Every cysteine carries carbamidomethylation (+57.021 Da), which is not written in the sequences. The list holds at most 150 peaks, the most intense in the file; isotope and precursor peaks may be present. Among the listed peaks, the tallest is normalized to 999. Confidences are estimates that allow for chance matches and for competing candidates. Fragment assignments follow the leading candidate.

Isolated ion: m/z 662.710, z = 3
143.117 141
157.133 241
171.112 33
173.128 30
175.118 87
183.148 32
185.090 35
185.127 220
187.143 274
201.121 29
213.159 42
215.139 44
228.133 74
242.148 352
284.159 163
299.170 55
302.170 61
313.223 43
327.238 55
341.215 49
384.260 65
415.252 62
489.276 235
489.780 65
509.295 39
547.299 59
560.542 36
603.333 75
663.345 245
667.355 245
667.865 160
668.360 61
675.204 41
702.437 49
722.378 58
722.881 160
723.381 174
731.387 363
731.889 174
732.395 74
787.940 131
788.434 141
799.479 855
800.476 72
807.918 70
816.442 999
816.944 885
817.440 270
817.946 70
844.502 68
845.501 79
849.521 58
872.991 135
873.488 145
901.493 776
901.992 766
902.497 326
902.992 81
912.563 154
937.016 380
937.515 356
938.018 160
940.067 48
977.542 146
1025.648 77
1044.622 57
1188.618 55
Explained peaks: y1 +R 175.118, y8 977.542, y8^2+ 489.276, y10^2+ +LD 603.333, y11^2+ +Q 667.355, y12^2+ +Q 731.387, y13^2+ +L 787.940, y14^2+ +G 816.442, y15^2+ +L 872.991, y16^2+ +G 901.493, y17^2+ +A 937.016, b2 +LA 185.127, b3 +G 242.148, y10-NH3 1188.618, y12-H2O^2+ 722.378, y12-NH3^2+ 722.881, y14-NH3^2+ 807.918, a2 157.133, internal-GL-CO 143.117, internal-GL 171.112, internal-GLG 228.133, internal-GLQ 299.170, internal-GLGL 341.215, y8^2+ iso1 489.780, y12-NH3^2+ iso1 723.381, y12^2+ iso1 731.889, y12^2+ iso2 732.395, y14^2+ iso1 816.944, y14^2+ iso2 817.440, y14^2+ iso3 817.946, y15^2+ iso1 873.488, y16^2+ iso1 901.992, y16^2+ iso2 902.497, y16^2+ iso3 902.992, y17^2+ iso1 937.515, y17^2+ iso2 938.018
Ranked matches:
1. LAGLGLQQLDEGLFSRLR 0.99
Modifications: none; Molecular formula: C88H148N26O26; Monoisotopic mass: 1985.1058 Da; Intensity explained: 73%; Protein: Vasorin (VASN, Q6EMK4); Protein positions: 199-216

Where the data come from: The sample originates from Homo sapiens. Sample details: material: urine; method: MStern blot, Q Exactive, 75 min gradient, DDA. Proteolysis: trypsin. Peptide fragmentation: HCD.